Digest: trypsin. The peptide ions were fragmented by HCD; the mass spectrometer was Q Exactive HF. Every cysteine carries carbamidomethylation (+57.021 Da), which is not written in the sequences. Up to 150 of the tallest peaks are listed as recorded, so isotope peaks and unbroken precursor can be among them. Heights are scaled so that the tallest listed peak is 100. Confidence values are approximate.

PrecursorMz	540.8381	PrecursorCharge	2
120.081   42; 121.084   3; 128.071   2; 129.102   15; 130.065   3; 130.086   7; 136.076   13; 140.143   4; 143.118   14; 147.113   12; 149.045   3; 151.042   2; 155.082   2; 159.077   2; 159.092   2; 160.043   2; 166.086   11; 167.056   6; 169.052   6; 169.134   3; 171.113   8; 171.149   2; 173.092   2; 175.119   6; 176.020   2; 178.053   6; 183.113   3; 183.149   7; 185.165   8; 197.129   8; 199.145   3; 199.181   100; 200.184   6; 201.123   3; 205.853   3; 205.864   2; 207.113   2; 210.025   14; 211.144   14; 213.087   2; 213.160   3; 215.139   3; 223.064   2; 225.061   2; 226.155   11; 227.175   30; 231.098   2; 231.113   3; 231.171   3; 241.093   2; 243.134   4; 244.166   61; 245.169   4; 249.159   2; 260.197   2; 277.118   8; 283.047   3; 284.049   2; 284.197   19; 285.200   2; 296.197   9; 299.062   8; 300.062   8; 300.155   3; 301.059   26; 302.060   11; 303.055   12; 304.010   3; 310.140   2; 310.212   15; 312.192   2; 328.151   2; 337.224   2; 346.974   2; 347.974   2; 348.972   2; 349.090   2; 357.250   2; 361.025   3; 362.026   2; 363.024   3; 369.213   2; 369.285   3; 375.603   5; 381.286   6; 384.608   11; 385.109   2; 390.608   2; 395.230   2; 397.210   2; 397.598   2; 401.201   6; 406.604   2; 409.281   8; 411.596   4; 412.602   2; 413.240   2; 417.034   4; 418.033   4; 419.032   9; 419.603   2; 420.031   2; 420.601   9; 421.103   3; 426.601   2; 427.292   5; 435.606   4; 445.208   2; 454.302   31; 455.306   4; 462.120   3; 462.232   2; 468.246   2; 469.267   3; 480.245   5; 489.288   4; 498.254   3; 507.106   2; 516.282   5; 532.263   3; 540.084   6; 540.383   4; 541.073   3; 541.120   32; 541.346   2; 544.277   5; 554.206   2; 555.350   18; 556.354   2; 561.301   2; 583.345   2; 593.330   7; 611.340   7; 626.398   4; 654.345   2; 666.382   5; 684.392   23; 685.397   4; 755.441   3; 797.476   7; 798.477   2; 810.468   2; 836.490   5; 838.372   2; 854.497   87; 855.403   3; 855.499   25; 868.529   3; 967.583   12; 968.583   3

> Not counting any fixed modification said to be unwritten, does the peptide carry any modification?
No, none to report.

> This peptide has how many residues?
The peptide is 10 residues long.

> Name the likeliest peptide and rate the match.
LLGIETPLPK, probability 99%

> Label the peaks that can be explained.
199.18 [a2], 854.50 [y8], 244.17 [y2], 454.30 [y4], 227.18 [b2], 855.50 [y8 13C], 684.39 [y6], 284.20 [b3], 555.35 [y5], 129.10 [y1-H2O], 143.12 [internal LG-CO], 211.14 [internal PL], 147.11 [y1], 967.58 [y9], 226.16 [y2-H2O], 171.11 [internal LG], 183.15 [internal PL-CO], 130.09 [y1-NH3], 797.48 [y7], 401.20 [internal GIET], 200.18 [a2 13C], 666.38 [y6-H2O], 836.49 [y8-H2O], 245.17 [y2 13C], 243.13 [internal IE], 455.31 [y4 13C], 685.40 [y6 13C], 968.58 [y9 13C], 300.16 [internal GIE], 215.14 [internal IE-CO], 285.20 [b3 13C], 413.24 [internal LGIE], 310.14 [internal ETP-H2O], 798.48 [y7 13C], 556.35 [y5 13C], 357.25 [y3], 312.19 [internal TPL], 213.09 [internal ET-H2O], 231.10 [internal ET], 328.15 [internal ETP]

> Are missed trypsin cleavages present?
Missed sites: 0.

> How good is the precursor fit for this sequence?
The theoretical value, m/z 540.8368, yields a relative error of +2.4 ppm.

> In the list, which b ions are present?
b2 and b3.